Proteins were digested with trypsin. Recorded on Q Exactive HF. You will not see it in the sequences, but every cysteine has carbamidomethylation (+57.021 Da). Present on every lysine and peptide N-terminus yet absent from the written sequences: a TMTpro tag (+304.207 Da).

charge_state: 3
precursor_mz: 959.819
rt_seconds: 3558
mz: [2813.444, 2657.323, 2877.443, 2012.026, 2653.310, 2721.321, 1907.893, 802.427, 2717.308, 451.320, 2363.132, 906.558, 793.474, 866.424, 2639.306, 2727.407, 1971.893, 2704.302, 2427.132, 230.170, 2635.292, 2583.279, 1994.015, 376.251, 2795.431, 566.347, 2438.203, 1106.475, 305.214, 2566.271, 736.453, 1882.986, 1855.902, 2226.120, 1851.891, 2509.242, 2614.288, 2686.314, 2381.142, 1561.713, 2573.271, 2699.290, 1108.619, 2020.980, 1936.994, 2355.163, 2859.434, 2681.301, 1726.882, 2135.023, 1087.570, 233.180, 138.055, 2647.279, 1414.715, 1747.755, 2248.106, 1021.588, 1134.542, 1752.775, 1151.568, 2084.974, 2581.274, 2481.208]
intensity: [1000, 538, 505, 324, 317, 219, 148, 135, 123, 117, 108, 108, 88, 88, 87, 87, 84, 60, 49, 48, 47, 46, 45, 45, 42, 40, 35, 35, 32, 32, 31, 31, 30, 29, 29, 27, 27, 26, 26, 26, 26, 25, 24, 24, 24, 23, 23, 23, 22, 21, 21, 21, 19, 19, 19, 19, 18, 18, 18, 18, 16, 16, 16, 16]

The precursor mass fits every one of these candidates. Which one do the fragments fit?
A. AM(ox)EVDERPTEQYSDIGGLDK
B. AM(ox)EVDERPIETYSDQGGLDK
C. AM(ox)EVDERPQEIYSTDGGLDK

Option A, AM(ox)EVDERPTEQYSDIGGLDK. Match counts for b and y ions: 18 for A, 14 for B and 14 for C.

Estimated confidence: 0.99
Ion assignments: 305.21 tag ion, 376.25 b1, 451.32 y1, 566.35 y2, 736.45 y4, 793.47 y5, 802.43 b5-CH4SO, 866.42 b5, 906.56 y6, 1021.59 y7, 1087.57 b7-CH4SO, 1108.62 y8, 1134.54 b7-NH3, 1151.57 b7, 1414.72 b10-CH4SO, 1726.88 y13, 1882.99 y14, 1907.89 b14-CH4SO, 1971.89 b14, 1994.02 y15-H2O, 2012.03 y15, 2020.98 b15-CH4SO, 2084.97 b15, 2135.02 b17-CH4SO, 2226.12 y17, 2248.11 b18-CH4SO, 2355.16 y18, 2363.13 b19-CH4SO, 2427.13 b19, 2438.20 y19-CH4SO, 2877.44 parent